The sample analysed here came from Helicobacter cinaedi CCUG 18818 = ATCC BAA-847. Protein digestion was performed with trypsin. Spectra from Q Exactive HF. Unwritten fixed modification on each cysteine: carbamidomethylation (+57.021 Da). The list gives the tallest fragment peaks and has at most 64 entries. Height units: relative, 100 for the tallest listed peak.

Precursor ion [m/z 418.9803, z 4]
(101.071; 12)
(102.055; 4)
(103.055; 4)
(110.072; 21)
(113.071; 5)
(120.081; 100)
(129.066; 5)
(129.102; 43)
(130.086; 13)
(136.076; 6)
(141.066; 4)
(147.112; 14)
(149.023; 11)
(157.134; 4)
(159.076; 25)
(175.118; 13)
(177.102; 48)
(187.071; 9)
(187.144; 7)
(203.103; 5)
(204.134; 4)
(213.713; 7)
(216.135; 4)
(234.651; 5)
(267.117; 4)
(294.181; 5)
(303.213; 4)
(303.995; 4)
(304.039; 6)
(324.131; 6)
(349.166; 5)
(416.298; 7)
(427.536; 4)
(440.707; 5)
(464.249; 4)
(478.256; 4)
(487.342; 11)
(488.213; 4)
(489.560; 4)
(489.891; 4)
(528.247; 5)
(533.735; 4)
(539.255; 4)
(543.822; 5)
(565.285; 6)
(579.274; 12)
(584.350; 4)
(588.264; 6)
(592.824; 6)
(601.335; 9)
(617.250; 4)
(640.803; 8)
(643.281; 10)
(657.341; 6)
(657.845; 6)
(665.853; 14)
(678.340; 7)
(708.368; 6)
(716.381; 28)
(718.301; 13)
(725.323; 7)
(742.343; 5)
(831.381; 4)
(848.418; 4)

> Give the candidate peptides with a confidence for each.
GAITEDRTDLNALKR (prob. 99%)

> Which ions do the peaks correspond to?
mz,ion
175.118,y1
303.213,y2
416.298,y3
543.822,y9²⁺
601.335,y10²⁺
665.853,y11²⁺
716.381,y12²⁺
129.066,b2
584.350,y5-NH3
592.824,y10-NH3²⁺
657.341,y11-NH3²⁺
101.071,a2
488.213,int. DRTD
102.055,immonium E
657.845,y11-NH3²⁺ M+1